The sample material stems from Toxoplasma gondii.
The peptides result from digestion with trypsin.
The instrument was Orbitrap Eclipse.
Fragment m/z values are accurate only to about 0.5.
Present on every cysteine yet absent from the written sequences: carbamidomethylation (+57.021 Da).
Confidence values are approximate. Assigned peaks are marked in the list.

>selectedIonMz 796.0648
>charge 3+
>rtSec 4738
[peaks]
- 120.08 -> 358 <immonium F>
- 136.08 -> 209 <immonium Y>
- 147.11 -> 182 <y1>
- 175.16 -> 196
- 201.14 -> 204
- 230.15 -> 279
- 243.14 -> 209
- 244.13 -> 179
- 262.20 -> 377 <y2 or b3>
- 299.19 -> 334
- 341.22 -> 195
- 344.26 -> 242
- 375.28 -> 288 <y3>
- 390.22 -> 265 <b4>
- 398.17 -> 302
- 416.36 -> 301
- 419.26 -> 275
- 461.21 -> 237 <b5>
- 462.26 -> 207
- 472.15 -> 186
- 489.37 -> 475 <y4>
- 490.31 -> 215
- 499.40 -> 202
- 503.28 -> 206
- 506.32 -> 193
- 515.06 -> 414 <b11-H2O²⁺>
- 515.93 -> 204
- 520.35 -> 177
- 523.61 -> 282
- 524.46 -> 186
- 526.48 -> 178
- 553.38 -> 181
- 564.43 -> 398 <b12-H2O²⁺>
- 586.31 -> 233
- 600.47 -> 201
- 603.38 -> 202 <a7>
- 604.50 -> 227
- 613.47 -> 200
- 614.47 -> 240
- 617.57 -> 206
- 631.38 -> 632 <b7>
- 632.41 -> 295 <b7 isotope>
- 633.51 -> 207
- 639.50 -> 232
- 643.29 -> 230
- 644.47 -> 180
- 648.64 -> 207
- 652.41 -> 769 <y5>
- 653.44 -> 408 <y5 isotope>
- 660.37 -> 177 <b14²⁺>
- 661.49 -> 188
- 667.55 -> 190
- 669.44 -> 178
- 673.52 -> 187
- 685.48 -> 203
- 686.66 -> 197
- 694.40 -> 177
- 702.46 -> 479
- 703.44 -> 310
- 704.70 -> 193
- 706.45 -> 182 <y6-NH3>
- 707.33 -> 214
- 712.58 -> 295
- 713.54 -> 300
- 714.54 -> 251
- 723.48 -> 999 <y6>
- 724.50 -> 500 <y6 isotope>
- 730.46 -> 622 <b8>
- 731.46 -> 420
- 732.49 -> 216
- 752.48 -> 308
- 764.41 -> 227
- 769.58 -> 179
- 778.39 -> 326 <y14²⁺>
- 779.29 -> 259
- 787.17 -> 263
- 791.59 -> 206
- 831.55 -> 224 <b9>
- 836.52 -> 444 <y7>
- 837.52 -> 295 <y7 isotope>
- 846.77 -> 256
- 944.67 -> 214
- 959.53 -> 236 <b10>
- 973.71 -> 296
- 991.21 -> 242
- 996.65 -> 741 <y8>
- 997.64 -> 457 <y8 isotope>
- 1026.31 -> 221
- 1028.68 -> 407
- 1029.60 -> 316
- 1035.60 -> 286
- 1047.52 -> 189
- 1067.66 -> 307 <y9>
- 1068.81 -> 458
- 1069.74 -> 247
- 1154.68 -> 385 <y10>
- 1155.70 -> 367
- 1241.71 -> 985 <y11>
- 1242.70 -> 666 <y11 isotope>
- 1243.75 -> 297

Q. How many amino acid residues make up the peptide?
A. The peptide is 23 residues long.

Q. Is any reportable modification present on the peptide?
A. Modifications to report: none.

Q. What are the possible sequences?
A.
  FGGQAGLVTQSVSSACLAYNLDK (0.99)

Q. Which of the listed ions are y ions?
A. y1, y3, y4, y5, y6, y7, y8, y9, y10, y11 and y14.

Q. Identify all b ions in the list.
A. b4, b5, b7, b8, b9, b10 and b14.

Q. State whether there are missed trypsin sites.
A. None present.

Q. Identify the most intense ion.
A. What appears at m/z 723.48 is y6, namely the last 6 residues (AYNLDK), charge 1+.